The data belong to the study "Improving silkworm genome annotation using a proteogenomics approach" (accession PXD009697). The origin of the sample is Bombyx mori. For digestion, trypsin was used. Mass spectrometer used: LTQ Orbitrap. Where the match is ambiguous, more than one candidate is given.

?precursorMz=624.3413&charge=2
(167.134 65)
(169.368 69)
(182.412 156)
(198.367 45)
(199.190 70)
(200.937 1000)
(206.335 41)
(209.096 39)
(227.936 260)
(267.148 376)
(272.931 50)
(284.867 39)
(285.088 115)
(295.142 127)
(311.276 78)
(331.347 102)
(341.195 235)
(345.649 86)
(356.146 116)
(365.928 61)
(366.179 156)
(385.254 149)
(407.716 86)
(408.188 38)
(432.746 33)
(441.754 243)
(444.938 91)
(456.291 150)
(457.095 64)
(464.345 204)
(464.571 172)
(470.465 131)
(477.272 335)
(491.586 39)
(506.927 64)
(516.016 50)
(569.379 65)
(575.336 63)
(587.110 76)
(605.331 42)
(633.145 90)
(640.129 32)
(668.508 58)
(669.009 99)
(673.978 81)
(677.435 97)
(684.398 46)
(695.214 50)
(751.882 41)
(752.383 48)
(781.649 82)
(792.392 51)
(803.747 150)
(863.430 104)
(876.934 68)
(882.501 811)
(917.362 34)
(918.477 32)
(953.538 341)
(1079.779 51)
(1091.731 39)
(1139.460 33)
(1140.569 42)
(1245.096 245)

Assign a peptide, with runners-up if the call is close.
- FFAPTDLAPLR - 99%

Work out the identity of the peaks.
| m/z | ion |
|---|---|
| 385.254 | y3 +PLR |
| 456.291 | y4 +A |
| 569.379 | y5 +L |
| 684.398 | y6 +D |
| 882.501 | y8 +PT |
| 441.754 | y8^2 |
| 953.538 | y9 +A |
| 477.272 | y9^2 |
| 295.142 | b2 +FF |
| 366.179 | b3 +A |
| 792.392 | b7 |
| 863.430 | b8 +A |
| 432.746 | y8-H2O^2 |
| 267.148 | a2 |

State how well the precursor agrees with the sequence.
The error is -2.4 ppm, given a calculated m/z of 624.3428.

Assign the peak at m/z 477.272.
That's y9^2 at m/z 477.272, in other words the last 9 residues (APTDLAPLR), charge 2+.

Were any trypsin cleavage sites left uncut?
No.

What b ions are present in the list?
b2, b3, b7 and b8.